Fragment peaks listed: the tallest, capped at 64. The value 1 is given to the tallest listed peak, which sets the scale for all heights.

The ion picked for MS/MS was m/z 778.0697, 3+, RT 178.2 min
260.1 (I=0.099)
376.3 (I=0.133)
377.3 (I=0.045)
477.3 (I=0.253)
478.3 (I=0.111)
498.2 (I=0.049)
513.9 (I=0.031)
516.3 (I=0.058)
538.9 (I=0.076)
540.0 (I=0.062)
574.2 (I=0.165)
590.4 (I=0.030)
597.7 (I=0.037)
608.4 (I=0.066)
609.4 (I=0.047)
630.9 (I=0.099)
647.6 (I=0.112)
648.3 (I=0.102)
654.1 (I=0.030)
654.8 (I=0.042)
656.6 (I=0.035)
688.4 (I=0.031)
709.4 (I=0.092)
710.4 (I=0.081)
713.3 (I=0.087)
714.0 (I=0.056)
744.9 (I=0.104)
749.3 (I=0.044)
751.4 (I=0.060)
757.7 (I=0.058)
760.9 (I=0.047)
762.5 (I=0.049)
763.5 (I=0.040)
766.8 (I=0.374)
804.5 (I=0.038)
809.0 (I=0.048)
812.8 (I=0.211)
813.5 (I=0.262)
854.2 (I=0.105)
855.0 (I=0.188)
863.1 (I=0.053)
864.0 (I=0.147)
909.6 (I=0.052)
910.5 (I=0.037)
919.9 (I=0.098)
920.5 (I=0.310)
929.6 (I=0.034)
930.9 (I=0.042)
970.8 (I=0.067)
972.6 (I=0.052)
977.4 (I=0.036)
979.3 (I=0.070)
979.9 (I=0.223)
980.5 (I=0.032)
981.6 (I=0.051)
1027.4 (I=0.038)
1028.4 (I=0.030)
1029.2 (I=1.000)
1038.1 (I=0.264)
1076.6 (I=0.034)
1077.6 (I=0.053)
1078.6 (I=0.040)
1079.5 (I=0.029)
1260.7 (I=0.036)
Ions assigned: 376.3 y1; 477.3 y2; 608.4 y3; 709.4 y4; 749.3 b5; 1077.6 b8; 713.3 b11++; 812.8 b13++; 863.1 b14++; 590.4 y3-H2O; 762.5 y5-H2O; 647.6 b10-H2O++; 854.2 b14-H2O++; 574.2 b9-H2O++ or b9-NH3++; 919.9 b15-H2O++ or b15-NH3++; 377.3 y1 13C; 478.3 y2 13C; 1078.6 b8 13C
Putative peptide: (tmt)-ASDFVQEASM(ox)LQATMTK(tmt) (0.90)
Molecular formula: C94[13C]8H168N22[15N]2O33S2; Monoisotopic mass: 2331.1856 Da; Precursor error: +0.7 ppm; Bonds covered: 7 of 16; Protein match: Nucleolar pre-ribosomal-associated protein 1 (URB1, O60287); Residues: 718-734; Species: Homo sapiens; Order not fixed by the main ion series: A1-V5, Q6-A8, S9-L11, Q12-A13

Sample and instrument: The sample originates from Homo sapiens. Proteolytic enzyme: trypsin. The instrument in this experiment was Orbitrap Fusion Lumos; ions were fragmented by CID. Fragment m/z values are accurate only to about 0.5.